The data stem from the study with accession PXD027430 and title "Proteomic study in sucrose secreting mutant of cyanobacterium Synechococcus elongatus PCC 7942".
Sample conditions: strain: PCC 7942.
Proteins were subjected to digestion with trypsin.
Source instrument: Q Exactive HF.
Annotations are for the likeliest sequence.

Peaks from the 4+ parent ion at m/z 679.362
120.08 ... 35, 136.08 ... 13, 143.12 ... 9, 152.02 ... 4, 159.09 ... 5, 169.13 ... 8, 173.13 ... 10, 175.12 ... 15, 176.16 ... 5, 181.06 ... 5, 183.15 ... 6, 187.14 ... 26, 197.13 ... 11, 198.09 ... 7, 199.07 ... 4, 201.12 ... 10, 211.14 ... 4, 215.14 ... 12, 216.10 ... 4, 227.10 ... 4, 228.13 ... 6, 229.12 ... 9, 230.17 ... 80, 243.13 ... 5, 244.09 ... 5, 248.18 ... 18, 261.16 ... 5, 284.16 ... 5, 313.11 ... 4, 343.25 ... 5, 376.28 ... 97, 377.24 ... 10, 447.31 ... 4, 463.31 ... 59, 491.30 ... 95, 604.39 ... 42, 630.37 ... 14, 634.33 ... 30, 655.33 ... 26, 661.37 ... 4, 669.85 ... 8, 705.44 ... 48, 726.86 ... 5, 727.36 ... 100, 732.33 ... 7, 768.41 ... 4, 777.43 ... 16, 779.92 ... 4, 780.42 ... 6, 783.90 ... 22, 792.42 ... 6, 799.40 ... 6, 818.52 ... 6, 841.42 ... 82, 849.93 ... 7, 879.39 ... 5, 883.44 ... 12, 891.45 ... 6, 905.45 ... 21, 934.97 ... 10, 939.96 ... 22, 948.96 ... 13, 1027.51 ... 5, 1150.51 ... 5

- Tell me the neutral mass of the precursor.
  Evaluating 4 × (m/z − 1.00728) gives 2713.419 Da.

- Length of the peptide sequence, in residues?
  Length: 19 residues.

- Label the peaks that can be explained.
  y1 +K[TMT6plex] (376.28) | y2 +D (491.30) | y3 +L (604.39) | y4 +T (705.44) | y5 +L (818.52) | b1 +[TMT6plex]-F (377.24) | b3 +YD (655.33) | b4 +L (768.41) | b5 +D (883.44) | b8(2+) +RLD (634.33) | b9(2+) +A (669.85) | b10(2+) +D (727.36) | b11(2+) +L (783.90) | b12(2+) +D (841.42) | b13(2+) +Q (905.45) | b14(2+) +S (948.96) | b14-H2O(2+) (939.96) | int SL-CO (173.13) | int LT-CO (187.14) | int LT-H2O (197.13) | int QS-H2O (198.09) | int SL (201.12) | int LT (215.14) | int QS (216.10) | int DL (229.12) | int DQ (244.09) | immonium F (120.08) | immonium Y (136.08) | cleaved tag (230.17)

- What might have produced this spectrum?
  [TMT6plex]-FYDLDRLDADLDQSLTLDK[TMT6plex] (very high)